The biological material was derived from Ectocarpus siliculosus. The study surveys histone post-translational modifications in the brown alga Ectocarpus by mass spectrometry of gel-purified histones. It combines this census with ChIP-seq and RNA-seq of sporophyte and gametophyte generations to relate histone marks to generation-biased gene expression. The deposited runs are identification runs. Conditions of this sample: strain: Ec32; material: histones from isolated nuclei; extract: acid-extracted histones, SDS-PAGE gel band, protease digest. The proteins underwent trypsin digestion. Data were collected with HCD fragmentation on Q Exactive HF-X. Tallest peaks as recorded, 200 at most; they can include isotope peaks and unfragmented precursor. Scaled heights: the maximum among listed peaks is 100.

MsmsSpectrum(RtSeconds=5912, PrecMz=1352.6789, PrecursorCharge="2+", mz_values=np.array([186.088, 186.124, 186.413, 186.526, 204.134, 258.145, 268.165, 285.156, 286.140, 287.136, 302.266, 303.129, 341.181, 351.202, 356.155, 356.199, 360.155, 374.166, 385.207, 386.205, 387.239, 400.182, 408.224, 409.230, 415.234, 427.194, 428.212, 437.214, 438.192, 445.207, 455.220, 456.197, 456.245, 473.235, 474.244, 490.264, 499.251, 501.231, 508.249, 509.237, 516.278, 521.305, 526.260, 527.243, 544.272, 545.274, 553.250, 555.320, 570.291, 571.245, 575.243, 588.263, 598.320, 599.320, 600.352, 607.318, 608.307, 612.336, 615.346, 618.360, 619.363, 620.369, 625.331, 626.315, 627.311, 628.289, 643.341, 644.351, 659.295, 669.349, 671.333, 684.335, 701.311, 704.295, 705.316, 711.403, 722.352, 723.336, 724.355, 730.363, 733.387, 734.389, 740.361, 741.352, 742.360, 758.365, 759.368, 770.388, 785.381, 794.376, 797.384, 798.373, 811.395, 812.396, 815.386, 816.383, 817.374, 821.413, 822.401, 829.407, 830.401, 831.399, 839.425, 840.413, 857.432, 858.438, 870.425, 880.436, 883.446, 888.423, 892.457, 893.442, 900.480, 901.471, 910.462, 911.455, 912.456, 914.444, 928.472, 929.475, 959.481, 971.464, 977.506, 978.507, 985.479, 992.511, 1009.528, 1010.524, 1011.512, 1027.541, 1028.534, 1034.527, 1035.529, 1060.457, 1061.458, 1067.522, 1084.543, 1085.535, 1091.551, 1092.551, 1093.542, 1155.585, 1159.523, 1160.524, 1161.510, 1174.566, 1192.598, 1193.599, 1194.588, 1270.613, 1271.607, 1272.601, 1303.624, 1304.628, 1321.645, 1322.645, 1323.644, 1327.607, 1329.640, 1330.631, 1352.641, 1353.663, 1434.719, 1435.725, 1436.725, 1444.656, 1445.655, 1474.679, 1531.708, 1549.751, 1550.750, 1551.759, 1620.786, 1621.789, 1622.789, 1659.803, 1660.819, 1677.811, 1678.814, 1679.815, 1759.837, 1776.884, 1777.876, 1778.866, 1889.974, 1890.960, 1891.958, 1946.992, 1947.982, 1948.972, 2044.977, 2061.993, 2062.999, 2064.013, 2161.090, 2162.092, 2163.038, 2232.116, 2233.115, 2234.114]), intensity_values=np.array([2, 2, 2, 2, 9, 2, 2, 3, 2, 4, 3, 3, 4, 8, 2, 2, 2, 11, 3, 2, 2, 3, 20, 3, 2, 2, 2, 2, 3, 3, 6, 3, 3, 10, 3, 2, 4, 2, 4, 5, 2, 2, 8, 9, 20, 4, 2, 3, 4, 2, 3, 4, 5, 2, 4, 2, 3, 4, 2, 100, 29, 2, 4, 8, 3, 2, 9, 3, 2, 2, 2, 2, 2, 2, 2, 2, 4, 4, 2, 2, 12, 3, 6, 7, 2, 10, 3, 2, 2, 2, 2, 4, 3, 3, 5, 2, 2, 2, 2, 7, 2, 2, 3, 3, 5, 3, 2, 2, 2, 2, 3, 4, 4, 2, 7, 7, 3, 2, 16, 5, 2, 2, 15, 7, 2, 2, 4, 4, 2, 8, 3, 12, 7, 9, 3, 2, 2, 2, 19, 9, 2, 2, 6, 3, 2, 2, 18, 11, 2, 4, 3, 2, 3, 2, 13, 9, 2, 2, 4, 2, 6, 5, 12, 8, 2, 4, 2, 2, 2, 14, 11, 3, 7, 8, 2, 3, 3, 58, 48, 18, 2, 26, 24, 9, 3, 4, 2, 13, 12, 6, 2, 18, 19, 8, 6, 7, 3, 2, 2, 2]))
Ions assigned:
| m/z | ion |
|---|---|
| 204.134 | y2 |
| 351.202 | y3 |
| 408.224 | y4 |
| 521.305 | y5 |
| 618.360 | y6 |
| 733.387 | y7 |
| 977.506 | y9 |
| 1034.527 | y10 |
| 1091.551 | y11 |
| 1192.598 | y12 |
| 1321.645 | y13 |
| 1434.719 | y14 |
| 1549.751 | y15 |
| 1620.786 | y16 |
| 1677.811 | y17 |
| 1776.884 | y18 |
| 1889.974 | y19 |
| 1946.992 | y20 |
| 2061.993 | y21 |
| 2161.090 | y22 |
| 2232.116 | y23 |
| 258.145 | b3 |
| 473.235 | b5 |
| 544.272 | b6 |
| 643.341 | b7 |
| 758.365 | b8 |
| 815.386 | b9 |
| 928.472 | b10 |
| 1027.541 | b11 |
| 1270.613 | b14 |
| 186.124 | y2-H2O |
| 1303.624 | y13-H2O |
| 1659.803 | y17-H2O |
| 1759.837 | y18-NH3 |
| 880.436 | y18-NH3^2 |
| 2044.977 | y21-NH3 |
| 341.181 | b4-H2O |
| 455.220 | b5-H2O |
| 526.260 | b6-H2O |
| 527.243 | b6-NH3 |
| 625.331 | b7-H2O |
| 626.315 | b7-NH3 |
| 740.361 | b8-H2O |
| 797.384 | b9-H2O |
| 910.462 | b10-H2O |
| 911.455 | b10-NH3 |
| 1009.528 | b11-H2O |
| 1010.524 | b11-NH3 |
| 516.278 | a6 |
| 615.346 | a7 |
| 900.480 | a10 |
| 186.088 | internal NA |
| 268.165 | internal PLG |
| 285.156 | internal NAV |
| 286.140 | internal AVD |
| 287.136 | internal TNA |
| 303.129 | internal STN |
| 360.155 | internal PFD |
| 374.166 | internal STNA |
| 385.207 | internal VDGL |
| 386.205 | internal TNAV |
| 400.182 | internal NAVD |
| 415.234 | internal PLGF |
| 570.291 | internal PFDPL |
| 627.311 | internal PFDPLG |
| 409.230 | y4 M+1 |
| 545.274 | b6 M+1 |
| 619.363 | y6 M+1 |
| 620.369 | y6 M+2 |
| 734.389 | y7 M+1 |
| 759.368 | b8 M+1 |
| 816.383 | b9 M+1 |
| 912.456 | b10-NH3 M+1 |
| 929.475 | b10 M+1 |
| 978.507 | y9 M+1 |
| 1035.529 | y10 M+1 |
| 1092.551 | y11 M+1 |
| 1193.599 | y12 M+1 |
| 1271.607 | b14 M+1 |
| 1272.601 | b14 M+2 |
| 1304.628 | y13-H2O M+1 |
| 1322.645 | y13 M+1 |
| 1323.644 | y13 M+2 |
| 1435.725 | y14 M+1 |
| 1436.725 | y14 M+2 |
| 1550.750 | y15 M+1 |
| 1551.759 | y15 M+2 |
| 1621.789 | y16 M+1 |
| 1622.789 | y16 M+2 |
| 1660.819 | y17-H2O M+1 |
| 1678.814 | y17 M+1 |
| 1679.815 | y17 M+2 |
| 1777.876 | y18 M+1 |
| 1778.866 | y18 M+2 |
| 1947.982 | y20 M+1 |
| 1948.972 | y20 M+2 |
| 2062.999 | y21 M+1 |
| 2064.013 | y21 M+2 |
| 2162.092 | y22 M+1 |
| 2233.115 | y23 M+1 |
| 2234.114 | y23 M+2 |
Candidates, best first:
1. AVSTNAVDGLVGADIETGGPFDPLGFGK: 0.99
Mods: none | Theoretical neutral mass: 2703.3392 Da | Precursor error: +1.5 ppm | Backbone bonds with an ion: 22 of 27 | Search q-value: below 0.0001 | Protein: Light harvesting complex protein (LHCP5, D8LDI3) | Residues: 55-82 | Precursor neutral mass: 2703.343 Da